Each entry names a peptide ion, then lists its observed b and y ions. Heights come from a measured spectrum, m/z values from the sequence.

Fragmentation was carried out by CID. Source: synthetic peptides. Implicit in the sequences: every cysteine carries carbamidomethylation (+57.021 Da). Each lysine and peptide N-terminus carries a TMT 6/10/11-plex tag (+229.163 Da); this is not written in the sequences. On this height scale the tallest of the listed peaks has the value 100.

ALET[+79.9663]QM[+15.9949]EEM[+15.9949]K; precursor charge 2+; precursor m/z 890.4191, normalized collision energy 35
301.207	33	b1
376.276	31	y1
414.291	42	b2
523.311	38	y2
543.334	100	b3
652.354	37	y3
724.348	16	b4
740.319	3	y9^2
781.396	37	y4
852.407	22	b5
928.432	39	y5
999.442	21	b6
1056.490	95	y6
1128.485	25	b7
1237.504	24	y7
1257.527	31	b8
1366.547	6	y8
1404.562	12	b9
1479.631	16	y9

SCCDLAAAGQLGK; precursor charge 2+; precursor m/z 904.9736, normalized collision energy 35
317.202	4	b1
376.276	13	y1
433.297	24	y2
477.233	3	b2
546.381	20	y3
637.264	5	b3
674.440	6	y4
731.461	40	y5
752.290	100	b4
802.498	39	y6
865.375	29	b5
873.536	51	y7
936.412	39	b6
944.573	30	y8
1007.449	40	b7
1057.657	77	y9
1078.486	32	b8
1135.507	10	b9
1172.684	7	y10
1263.566	21	b10
1332.714	9	y11
1376.650	19	b11
1433.672	8	b12
1492.745	5	y12

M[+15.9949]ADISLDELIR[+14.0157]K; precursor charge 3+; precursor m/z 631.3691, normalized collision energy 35
330.242	2	y3^2
376.276	11	y1
377.206	5	b1
386.784	18	y4^2
451.305	100	y5^2
508.819	2	y6^2
546.393	13	y2
563.270	12	b3
565.361	3	y7^2
608.877	5	y8^2
665.419	53	y9^2
676.354	4	b4
722.932	7	y10^2
758.451	18	y11^2
763.386	3	b5
876.470	5	b6
991.497	17	b7
1120.539	6	b8
1233.623	2	b9

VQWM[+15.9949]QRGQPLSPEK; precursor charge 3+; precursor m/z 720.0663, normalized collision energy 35
602.371	100	y3
689.403	100	y4
778.914	50	b11^2
899.540	50	y6
915.480	100	y13^2

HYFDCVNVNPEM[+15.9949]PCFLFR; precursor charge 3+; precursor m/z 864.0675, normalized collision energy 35
396.698	4	b4^2
420.215	4	y6^2
435.271	8	y3
476.713	19	b5^2
526.247	8	b6^2
530.292	4	b2
582.340	8	y4
583.269	77	b7^2
606.781	77	y9^2
632.803	88	b8^2
663.802	35	y10^2
677.361	12	b3
689.824	100	b9^2
713.336	8	y11^2
738.351	8	b10^2
742.370	4	y5
770.358	4	y12^2
792.388	15	b4
802.872	15	b11^2
819.892	8	y13^2
839.423	77	y6
876.390	8	b12^2
899.907	4	y14^2
952.418	8	b5
986.459	23	y7
1004.931	4	b14^2
1051.487	23	b6
1078.465	8	b15^2
1115.501	8	y8
1135.008	8	b16^2
1165.530	12	b7
1208.542	12	b17^2
1212.554	73	y9
1264.598	27	b8
1326.597	27	y10
1378.641	31	b9

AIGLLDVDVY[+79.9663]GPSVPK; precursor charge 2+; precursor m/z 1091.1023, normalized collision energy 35
376.276	15	y1
414.291	6	b2
471.313	11	b3
473.328	100	y2
572.397	7	y3
578.304	1	y8^2
584.397	19	b4
635.818	1	y9^2
659.429	4	y4
685.352	2	y10^2
697.481	18	b5
742.865	6	y11^2
756.482	14	y5
799.407	2	y12^2
812.508	65	b6
813.503	37	y6
884.460	5	y14^2
911.576	36	b7
941.002	3	y15^2
1026.603	74	b8
1056.533	25	y7
1125.672	28	b9
1155.601	34	y8
1270.628	25	y9
1368.701	25	b10
1369.697	37	y10
1425.723	11	b11
1484.724	11	y11
1522.776	3	b12
1597.808	7	y12
1609.808	3	b13
1708.876	12	b14
1710.892	1	y13
1767.913	6	y14
1805.929	4	b15
1880.997	4	y15